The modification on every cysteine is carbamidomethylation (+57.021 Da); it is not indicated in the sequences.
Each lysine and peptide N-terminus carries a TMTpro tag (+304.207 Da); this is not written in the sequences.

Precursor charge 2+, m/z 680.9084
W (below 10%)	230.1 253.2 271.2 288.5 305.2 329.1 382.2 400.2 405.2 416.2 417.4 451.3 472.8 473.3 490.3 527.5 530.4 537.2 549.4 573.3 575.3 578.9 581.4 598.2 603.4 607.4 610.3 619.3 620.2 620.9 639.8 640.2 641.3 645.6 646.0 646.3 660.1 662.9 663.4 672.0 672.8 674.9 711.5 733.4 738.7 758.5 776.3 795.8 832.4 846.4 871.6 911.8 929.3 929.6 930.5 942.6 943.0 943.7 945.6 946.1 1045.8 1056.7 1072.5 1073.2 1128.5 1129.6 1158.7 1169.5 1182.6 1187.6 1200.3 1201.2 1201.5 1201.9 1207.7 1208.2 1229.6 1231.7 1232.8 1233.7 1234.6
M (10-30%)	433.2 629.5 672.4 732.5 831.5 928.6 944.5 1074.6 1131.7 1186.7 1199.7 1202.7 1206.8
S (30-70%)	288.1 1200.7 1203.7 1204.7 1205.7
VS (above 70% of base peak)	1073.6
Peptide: QGIEVIEIR
Estimated confidence: very high, 99%
PTMs: only the fixed ones
Precursor mass error: -1.8 ppm
Cleavages seen: 8 of 8
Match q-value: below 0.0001
Source protein: Arginine deiminase (arcA, A0A291QI64)
Order taken from the database: none
Fragment assignments: {"y2-NH3": 271.2, "y2": 288.1, "y3-NH3": 400.2, "b1": 433.2, "b2": 490.3, "y4": 530.4, "a3": 575.3, "b3": 603.4, "y5": 629.5, "precursor-H2O^2": 672.0, "b4": 732.5, "b4+i": 733.4, "y6": 758.5, "b5": 831.5, "b5+i": 832.4, "y7": 871.6, "y8": 928.6, "b6": 944.5, "b6+i": 945.6, "b7-NH3": 1056.7, "b7": 1073.6, "b7+i": 1074.6, "a8": 1158.7, "b8": 1186.7, "b8+i": 1187.6}

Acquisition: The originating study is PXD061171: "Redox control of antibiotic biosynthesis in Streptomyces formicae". Taxon: Streptomyces formicae. Conditions of this sample: material: whole-cell biomass; medium: SFM agar; time: 5 days growth. Enzyme: trypsin. Acquisition: CID on Orbitrap Eclipse. Fragment tolerance: 0.5 m/z.